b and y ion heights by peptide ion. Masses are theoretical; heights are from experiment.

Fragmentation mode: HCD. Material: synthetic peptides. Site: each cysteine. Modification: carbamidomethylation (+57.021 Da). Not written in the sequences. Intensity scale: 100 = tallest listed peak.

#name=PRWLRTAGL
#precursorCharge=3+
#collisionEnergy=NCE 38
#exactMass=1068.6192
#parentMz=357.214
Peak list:
132.10 : 86 (y1)
189.12 : 21 (y2)
254.16 : 75 (b2)
277.17 : 8 (b4++)
355.22 : 100 (b5++)
405.74 : 44 (b6++)
440.24 : 25 (b3)
441.26 : 22 (b7++)
469.77 : 25 (b8++)
517.31 : 11 (y5)
553.32 : 43 (b4)
END

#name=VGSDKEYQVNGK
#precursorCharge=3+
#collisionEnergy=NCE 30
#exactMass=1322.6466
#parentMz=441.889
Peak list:
147.11 : 16 (y1)
157.10 : 12 (b2)
204.13 : 17 (y2)
244.13 : 6 (b3)
318.18 : 18 (y3)
417.25 : 16 (y4)
483.26 : 17 (y8++)
540.77 : 11 (y9++)
545.30 : 6 (y5)
584.29 : 20 (y10++)
612.80 : 100 (y11++)
708.37 : 20 (y6)
837.41 : 15 (y7)
907.42 : 4 (b8)
1080.53 : 4 (y9)
END

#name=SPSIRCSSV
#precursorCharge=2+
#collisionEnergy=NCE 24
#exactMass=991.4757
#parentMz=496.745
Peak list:
118.09 : 13 (y1)
185.09 : 36 (b2)
205.12 : 18 (y2)
272.12 : 8 (b3)
292.15 : 2 (y3)
351.17 : 3 (b6++)
385.21 : 3 (b4)
394.69 : 14 (b7++)
404.70 : 15 (y7++)
438.21 : 44 (b8++)
452.18 : 6 (y4)
453.23 : 100 (y8++)
541.31 : 9 (b5)
608.28 : 29 (y5)
701.34 : 4 (b6)
721.37 : 16 (y6)
788.37 : 19 (b7)
808.40 : 69 (y7)
875.40 : 20 (b8)
905.45 : 5 (y8)
END

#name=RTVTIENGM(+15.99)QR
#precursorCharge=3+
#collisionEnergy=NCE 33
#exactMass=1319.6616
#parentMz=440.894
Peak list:
175.12 : 27 (y1)
225.61 : 1 (y3++)
229.64 : 2 (b4++)
254.12 : 1 (y4++)
258.16 : 4 (b2)
303.18 : 15 (y2)
311.14 : 1 (y5++)
357.22 : 20 (b3)
436.24 : 1 (b8++)
450.21 : 4 (y3)
458.27 : 100 (b4)
507.23 : 24 (y4)
571.36 : 52 (b5)
621.28 : 36 (y5)
700.40 : 19 (b6)
750.32 : 14 (y6)
814.44 : 1 (b7)
871.46 : 1 (b8)
END

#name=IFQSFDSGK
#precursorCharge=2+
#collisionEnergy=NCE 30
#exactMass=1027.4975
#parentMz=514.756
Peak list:
147.11 : 5 (y1)
204.13 : 7 (y2)
261.16 : 35 (b2)
277.13 : 1 (y5++)
291.17 : 30 (y3)
384.68 : 4 (y7++)
389.22 : 6 (b3)
406.19 : 17 (y4)
458.21 : 14 (y8++)
553.26 : 18 (y5)
640.29 : 93 (y6)
768.35 : 100 (y7)
915.42 : 75 (y8)
END

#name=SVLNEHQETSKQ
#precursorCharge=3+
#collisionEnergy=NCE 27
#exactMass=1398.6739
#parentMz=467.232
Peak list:
147.08 : 15 (y1)
187.11 : 24 (b2)
275.17 : 5 (y2)
300.19 : 1 (b3)
362.20 : 3 (y3)
429.21 : 6 (y7++)
463.25 : 3 (y4)
493.73 : 6 (y8++)
550.75 : 26 (y9++)
592.29 : 3 (y5)
607.29 : 100 (y10++)
656.83 : 2 (y11++)
720.35 : 4 (y6)
857.41 : 5 (y7)
986.45 : 3 (y8)
1100.50 : 1 (y9)
END

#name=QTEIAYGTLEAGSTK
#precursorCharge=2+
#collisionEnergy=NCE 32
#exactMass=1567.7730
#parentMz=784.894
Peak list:
147.11 : 10 (y1)
230.11 : 42 (b2)
248.16 : 9 (y2)
335.19 : 10 (y3)
359.16 : 36 (b3)
392.21 : 33 (y4)
463.25 : 49 (y5)
472.24 : 10 (b4)
543.28 : 6 (b5)
592.29 : 29 (y6)
705.38 : 19 (y7)
763.36 : 2 (b7)
806.43 : 18 (y8)
863.45 : 100 (y9)
1026.51 : 91 (y10)
1097.55 : 94 (y11)
1210.63 : 27 (y12)
1339.67 : 22 (y13)
1422.67 : 2 (b14)
1440.72 : 6 (y14)
END

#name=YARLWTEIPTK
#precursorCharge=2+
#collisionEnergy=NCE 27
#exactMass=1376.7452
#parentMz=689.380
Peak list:
147.11 : 16 (y1)
235.11 : 1 (b2)
248.16 : 9 (y2)
345.21 : 100 (y3)
391.21 : 4 (b3)
458.30 : 23 (y4)
460.73 : 4 (b7++)
504.29 : 1 (b4)
517.28 : 3 (b8++)
565.80 : 2 (b9++)
688.39 : 4 (y6)
791.42 : 3 (b6)
874.47 : 2 (y7)
920.46 : 68 (b7)
987.55 : 2 (y8)
1033.55 : 99 (b8)
1231.65 : 9 (b10)
END

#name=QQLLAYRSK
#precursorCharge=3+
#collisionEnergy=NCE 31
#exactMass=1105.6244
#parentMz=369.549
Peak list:
147.11 : 4 (y1)
234.14 : 4 (y2)
257.12 : 4 (b2)
277.16 : 11 (y4++)
312.68 : 44 (y5++)
369.22 : 19 (y6++)
370.21 : 3 (b3)
390.25 : 17 (y3)
425.76 : 3 (y7++)
480.77 : 11 (b8++)
553.31 : 61 (y4)
624.35 : 100 (y5)
737.43 : 21 (y6)
850.51 : 2 (y7)
END

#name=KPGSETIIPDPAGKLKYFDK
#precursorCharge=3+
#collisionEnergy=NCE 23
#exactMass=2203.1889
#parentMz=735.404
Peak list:
147.11 : 6 (y1)
226.15 : 3 (b2)
262.14 : 2 (y2)
499.79 : 2 (y8++)
535.31 : 2 (y9++)
572.27 : 3 (y4)
583.83 : 100 (y10++)
689.87 : 22 (y12++)
696.38 : 2 (b14++)
700.37 : 3 (y5)
713.38 : 10 (b7)
752.92 : 3 (b15++)
813.45 : 4 (y6)
816.97 : 2 (b16++)
826.47 : 19 (b8)
972.04 : 2 (b18++)
990.03 : 4 (y18++)
998.57 : 4 (y8)
1029.55 : 7 (b19++)
1038.55 : 42 (b10)
1038.55 : 42 (y19++)
1166.66 : 3 (y10)
1378.74 : 4 (y12)
END

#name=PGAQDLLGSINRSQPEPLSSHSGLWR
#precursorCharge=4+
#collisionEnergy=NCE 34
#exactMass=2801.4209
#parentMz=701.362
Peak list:
155.08 : 100 (b2)
175.12 : 75 (y1)
226.12 : 71 (b3)
354.18 : 43 (b4)
361.20 : 10 (y2)
378.20 : 32 (y6++)
421.72 : 15 (y7++)
465.23 : 18 (y8++)
469.20 : 56 (b5)
521.78 : 8 (y9++)
531.30 : 37 (y4)
570.30 : 38 (y10++)
582.29 : 29 (b6)
618.34 : 89 (y5)
655.34 : 8 (y17+++)
655.35 : 8 (b13++)
683.35 : 8 (y12++)
684.35 : 15 (y18+++)
695.37 : 12 (b7)
703.36 : 12 (y19+++)
719.38 : 29 (b14++)
752.39 : 7 (b8)
755.39 : 39 (y6)
832.42 : 21 (b16++)
842.43 : 36 (y7)
925.97 : 7 (y16++)
929.46 : 67 (y8)
982.51 : 8 (y17++)
1026.02 : 6 (y18++)
1042.54 : 15 (y9)
1054.54 : 67 (y19++)
1111.08 : 28 (y20++)
1139.60 : 52 (y10)
1167.62 : 12 (y21++)
1225.13 : 8 (y22++)
1365.69 : 10 (y12)
END

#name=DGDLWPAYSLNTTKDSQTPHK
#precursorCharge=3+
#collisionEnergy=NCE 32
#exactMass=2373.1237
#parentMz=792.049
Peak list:
147.11 : 5 (y1)
173.06 : 6 (b2)
284.17 : 5 (y2)
288.08 : 65 (b3)
381.22 : 21 (y3)
401.17 : 22 (b4)
482.27 : 3 (y4)
587.25 : 17 (b5)
610.33 : 1 (y5)
685.36 : 3 (y12++)
697.36 : 9 (y6)
728.87 : 7 (y13++)
810.40 : 14 (y14++)
812.39 : 7 (y7)
845.92 : 8 (y15++)
894.45 : 100 (y16++)
940.48 : 5 (y8)
987.49 : 16 (y17++)
1041.53 : 6 (y9)
1142.58 : 6 (y10)
1256.62 : 10 (y11)
1369.71 : 3 (y12)
1456.74 : 4 (y13)
END